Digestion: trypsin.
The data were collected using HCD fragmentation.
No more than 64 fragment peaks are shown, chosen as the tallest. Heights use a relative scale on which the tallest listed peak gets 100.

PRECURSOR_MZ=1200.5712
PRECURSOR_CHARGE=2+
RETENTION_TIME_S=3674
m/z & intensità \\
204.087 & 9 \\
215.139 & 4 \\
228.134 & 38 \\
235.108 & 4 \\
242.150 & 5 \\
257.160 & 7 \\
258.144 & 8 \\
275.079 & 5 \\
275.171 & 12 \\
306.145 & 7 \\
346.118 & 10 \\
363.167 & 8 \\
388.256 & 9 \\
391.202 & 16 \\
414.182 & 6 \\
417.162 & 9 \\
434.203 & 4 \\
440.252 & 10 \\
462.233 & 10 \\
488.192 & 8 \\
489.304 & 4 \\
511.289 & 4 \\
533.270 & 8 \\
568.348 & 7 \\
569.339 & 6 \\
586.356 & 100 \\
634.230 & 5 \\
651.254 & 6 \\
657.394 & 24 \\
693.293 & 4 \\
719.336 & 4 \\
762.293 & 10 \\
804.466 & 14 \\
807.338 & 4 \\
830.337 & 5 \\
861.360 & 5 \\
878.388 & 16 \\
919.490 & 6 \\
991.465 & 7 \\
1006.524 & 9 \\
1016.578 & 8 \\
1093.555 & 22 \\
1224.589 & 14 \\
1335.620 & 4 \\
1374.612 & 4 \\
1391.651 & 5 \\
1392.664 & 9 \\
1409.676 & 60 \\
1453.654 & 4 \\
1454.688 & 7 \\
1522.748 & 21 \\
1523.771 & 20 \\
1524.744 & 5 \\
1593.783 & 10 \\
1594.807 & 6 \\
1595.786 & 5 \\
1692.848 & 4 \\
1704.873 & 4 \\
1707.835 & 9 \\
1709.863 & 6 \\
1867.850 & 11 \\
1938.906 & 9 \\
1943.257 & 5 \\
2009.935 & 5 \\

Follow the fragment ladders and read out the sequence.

The neutral mass is 2399.128 Da for the 2+ precursor at m/z 1200.5712.

Beginning at water plus a proton (19.018), read the y ions from the C-terminus:
y2 275.171: +256.153 = a gap that may be K + Q (this step gives no order)
y3 388.256: +113.085 = L/I
y4 489.304: +101.048 = T
y5 586.356: +97.052 = P
y6 657.394: +71.038 = A
y7 804.466: +147.072 = F
y8 919.490: +115.024 = D
y9 1006.524: +87.034 = S
y10 1093.555: +87.031 = S
y11 1224.589: +131.034 = M
y13 1409.676: +185.087 = a gap that may be A + N, or G + Q (this step gives no order)
y14 1522.748: +113.072 = L/I
y15 1593.783: +71.035 = A
y16 1707.835: +114.052 = N
y17 1867.850: +160.015 = C(+57.02)
y18 1938.906: +71.056 = A
y19 2009.935: +71.029 = A
Beyond the last y ion, up to the whole peptide (MH+): 390.20 = an unassigned stretch

b ladder from the N-terminus, baseline proton = 1.007:
b2 228.134: +227.127 = a gap that may be A + R, or L/I + N, or Q + V (this step gives no order)
b3 391.202: +163.068 = Y
b4 462.233: +71.031 = A
b5 533.270: +71.037 = A
b6 693.293: +160.023 = C(+57.02)
b7 807.338: +114.045 = N
b8 878.388: +71.050 = A
b9 991.465: +113.077 = L/I

These steps get as far as (227.127 Da)YAAC[+57.0215]NAL(185.087 Da)MSSDFAPTL(256.153 Da), leaving the gaps open. Mass does not tell L from I, so L stands for either.

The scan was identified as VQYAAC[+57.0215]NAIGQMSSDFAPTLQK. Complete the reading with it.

Gap 227.127 -> VQ (227.127)
Gap 185.087 -> GQ (185.080)
Gap 256.153 -> QK (256.154)
Whole peptide: calculated 2399.125 Da, measured 2399.128.

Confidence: very strong, 99%
Peak assignments: y5 = 586.356 | y13 = 1409.676 | b2 = 228.134 | y6 = 657.394 | y10 = 1093.555 | y14 = 1522.748 | b3 = 391.202 | b8 = 878.388 | y11 = 1224.589 | y7 = 804.466 | y2 = 275.171 | y17 = 1867.850 | int(AC[+57.0215]N) = 346.118 | y15 = 1593.783 | int(PTLQ) = 440.252 | b4 = 462.233 | y18 = 1938.906 | y16 = 1707.835 | y9 = 1006.524 | y13-NH3 = 1392.664 | y3 = 388.256 | b5 = 533.270 | int(QYA) = 363.167 | y2-NH3 = 258.144 | y2-H2O = 257.160 | y5-H2O = 568.348 | b9 = 991.465 | int(YAA) = 306.145 | y8 = 919.490 | y5-NH3 = 569.339 | b8-NH3 = 861.360 | y13-H2O = 1391.651 | int(LQ) = 242.150 | y19 = 2009.935 | int(C[+57.0215]N) = 275.079 | int(YA) = 235.108 | y4 = 489.304 | int(TL) = 215.139 | b7 = 807.338 | y12-NH3 = 1335.620 | b6 = 693.293 | int(QYAA) = 434.203